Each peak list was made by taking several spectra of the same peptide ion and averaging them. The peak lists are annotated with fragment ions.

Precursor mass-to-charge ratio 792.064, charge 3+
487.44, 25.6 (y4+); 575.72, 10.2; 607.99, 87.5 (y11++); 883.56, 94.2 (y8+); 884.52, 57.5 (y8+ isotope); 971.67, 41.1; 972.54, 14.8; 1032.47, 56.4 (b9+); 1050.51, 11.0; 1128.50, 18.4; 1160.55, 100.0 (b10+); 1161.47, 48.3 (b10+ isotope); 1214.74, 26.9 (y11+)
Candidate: GN[Deamidated]DMISHLYQPM[Oxidation]SPSVLNLIK
Certainty: 60%
Other contenders: none

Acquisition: Sample: Escherichia coli. Which fragmentation method? HCD. Fragments were measured at unit resolution, so match them within 0.5 m/z.